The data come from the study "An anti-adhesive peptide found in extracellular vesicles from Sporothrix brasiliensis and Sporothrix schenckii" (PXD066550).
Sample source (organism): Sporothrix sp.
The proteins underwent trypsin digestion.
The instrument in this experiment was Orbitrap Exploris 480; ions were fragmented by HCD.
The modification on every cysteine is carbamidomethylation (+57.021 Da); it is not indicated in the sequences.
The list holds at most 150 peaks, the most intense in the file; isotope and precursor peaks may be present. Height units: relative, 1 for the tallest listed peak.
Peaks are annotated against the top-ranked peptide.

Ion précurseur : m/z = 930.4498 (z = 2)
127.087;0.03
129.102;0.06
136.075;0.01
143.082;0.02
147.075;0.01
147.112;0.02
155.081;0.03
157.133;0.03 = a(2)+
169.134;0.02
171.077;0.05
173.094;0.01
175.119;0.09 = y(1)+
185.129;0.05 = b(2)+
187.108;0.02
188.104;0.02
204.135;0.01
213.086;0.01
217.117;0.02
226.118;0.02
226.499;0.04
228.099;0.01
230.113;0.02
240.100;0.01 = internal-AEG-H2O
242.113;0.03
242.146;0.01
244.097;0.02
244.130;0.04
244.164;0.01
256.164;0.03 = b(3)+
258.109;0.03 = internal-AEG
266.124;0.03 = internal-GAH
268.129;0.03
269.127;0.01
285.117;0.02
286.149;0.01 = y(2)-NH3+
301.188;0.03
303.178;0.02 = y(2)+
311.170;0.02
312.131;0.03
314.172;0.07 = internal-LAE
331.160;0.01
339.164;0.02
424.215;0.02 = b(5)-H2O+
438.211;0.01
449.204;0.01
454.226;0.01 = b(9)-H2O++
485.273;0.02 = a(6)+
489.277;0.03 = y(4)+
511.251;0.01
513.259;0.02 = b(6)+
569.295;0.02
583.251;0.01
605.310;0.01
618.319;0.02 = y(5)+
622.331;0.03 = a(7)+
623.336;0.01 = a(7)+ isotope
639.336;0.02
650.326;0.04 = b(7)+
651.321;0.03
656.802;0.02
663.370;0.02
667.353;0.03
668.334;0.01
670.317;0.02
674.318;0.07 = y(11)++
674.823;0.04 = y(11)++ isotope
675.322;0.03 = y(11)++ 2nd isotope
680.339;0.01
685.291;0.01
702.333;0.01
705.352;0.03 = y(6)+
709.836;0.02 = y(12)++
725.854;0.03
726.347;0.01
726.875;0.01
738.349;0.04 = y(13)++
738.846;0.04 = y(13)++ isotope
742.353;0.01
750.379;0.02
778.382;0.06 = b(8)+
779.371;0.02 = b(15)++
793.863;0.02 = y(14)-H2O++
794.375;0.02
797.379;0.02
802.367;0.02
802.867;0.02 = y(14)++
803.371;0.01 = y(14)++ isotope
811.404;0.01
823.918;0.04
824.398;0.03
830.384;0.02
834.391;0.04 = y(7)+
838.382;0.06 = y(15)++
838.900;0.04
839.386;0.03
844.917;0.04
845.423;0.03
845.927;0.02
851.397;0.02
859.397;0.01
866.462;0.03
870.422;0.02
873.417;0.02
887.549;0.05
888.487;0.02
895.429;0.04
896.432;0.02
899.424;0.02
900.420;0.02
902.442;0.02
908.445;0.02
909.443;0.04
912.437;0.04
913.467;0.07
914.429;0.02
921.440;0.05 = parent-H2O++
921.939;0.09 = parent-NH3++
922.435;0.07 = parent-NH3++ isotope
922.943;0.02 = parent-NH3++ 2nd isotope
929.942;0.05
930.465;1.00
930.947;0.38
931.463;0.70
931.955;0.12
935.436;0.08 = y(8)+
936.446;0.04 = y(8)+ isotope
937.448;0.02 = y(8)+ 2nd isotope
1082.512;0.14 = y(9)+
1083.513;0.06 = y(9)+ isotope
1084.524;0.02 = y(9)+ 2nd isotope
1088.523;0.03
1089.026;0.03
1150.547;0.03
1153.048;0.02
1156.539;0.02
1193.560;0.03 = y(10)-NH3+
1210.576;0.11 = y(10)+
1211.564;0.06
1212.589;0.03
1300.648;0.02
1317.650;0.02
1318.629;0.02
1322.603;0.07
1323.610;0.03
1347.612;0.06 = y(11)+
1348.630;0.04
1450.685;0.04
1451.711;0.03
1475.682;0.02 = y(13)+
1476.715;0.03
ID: ALAEGAHQFTESESVQR
Match confidence: confident
PTMs: none
Monoisotopic mass: 1858.8810 Da
Intensity explained: 29%
Bonds covered: 14 of 16
Measured neutral mass: 1858.885 Da